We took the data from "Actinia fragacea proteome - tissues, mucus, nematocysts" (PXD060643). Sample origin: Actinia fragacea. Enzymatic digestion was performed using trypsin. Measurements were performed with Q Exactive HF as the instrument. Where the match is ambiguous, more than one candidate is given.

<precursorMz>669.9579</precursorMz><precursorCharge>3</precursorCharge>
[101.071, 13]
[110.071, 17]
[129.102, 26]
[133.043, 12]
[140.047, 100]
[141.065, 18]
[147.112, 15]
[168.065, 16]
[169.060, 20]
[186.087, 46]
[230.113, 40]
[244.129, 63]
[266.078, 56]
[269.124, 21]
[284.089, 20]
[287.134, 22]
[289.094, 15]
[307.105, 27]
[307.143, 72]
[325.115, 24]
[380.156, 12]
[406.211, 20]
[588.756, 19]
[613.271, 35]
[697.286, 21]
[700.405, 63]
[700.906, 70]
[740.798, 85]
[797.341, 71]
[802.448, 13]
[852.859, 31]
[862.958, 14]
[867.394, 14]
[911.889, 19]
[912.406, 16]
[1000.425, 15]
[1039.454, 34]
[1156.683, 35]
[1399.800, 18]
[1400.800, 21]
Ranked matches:
  ANTQISGC[Carbamidomethyl]HGDSGGPYVC[Carbamidomethyl]K - confident, 99%
Formula: C81H126N26O30S2
Mass error: -2.8 ppm
Matched intensity: 49%
Bonds covered: 11 of 18
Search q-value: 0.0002
Precursor neutral mass: 2006.852 Da
Order not fixed by the main ion series: A1-N2, G7-C8, G10-D11, S12-Y16
Fragment annotation: 740.798 [y14^2], 307.143 [y2], 797.341 [y15^2], 186.087 [b2], 230.113 [int TQ], 1039.454 [y10], 852.859 [y16-NH3^2], 129.102 [y1-H2O], 287.134 [b3], 269.124 [b3-H2O], 697.286 [y13^2], 169.060 [b2-NH3], 406.211 [y3], 588.756 [y11^2], 911.889 [y17^2], 110.071 [H immonium], 147.112 [y1], 867.394 [y8], 101.071 [Q immonium], 133.043 [C(cam) immonium]